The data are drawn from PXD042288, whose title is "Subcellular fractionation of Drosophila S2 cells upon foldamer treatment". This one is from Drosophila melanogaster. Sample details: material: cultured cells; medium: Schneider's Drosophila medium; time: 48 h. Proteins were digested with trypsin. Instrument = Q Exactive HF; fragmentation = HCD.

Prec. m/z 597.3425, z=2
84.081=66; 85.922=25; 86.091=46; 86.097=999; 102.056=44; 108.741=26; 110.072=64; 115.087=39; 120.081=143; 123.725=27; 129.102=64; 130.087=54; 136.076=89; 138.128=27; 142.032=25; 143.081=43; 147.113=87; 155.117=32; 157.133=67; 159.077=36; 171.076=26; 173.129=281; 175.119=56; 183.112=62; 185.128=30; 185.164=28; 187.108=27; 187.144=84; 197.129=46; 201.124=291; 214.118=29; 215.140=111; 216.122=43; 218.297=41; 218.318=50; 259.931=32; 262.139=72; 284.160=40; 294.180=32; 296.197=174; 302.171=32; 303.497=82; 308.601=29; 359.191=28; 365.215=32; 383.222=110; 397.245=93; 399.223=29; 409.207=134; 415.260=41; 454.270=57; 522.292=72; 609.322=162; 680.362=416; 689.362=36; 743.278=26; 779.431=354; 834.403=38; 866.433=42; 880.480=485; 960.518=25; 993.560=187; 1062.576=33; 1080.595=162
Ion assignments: 86.097 Imm-L/I | 880.480 y8 | 680.362 y6 | 779.431 y7 | 201.124 b2 | 173.129 a2 | 993.560 y9 | 296.197 b3-H2O | 609.322 y5 | 1080.595 y10 | 120.081 Imm-F | 409.207 y3 | 215.140 internal LT | 397.245 b4-H2O | 147.113 y1 | 187.144 internal LT-CO | 262.139 y2 | 522.292 y4 | 84.081 Imm-K-NH3 | 129.102 y1-H2O | 183.112 b2-H2O | 130.087 y1-NH3 | 197.129 internal LT-H2O | 415.260 b4 | 284.160 internal SLT-H2O | 159.077 internal AS | 1062.576 y10-H2O | 302.171 internal SLT | 359.191 internal TVAS
Best match: LSLTVASLFDK (almost certain)
Chemical formula: C55H92N12O17
Monoisotopic mass: 1192.6703 Da
Precursor mass error: +0.1 ppm
Bonds covered: 10 of 10
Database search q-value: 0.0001
Stretches of unproven order: none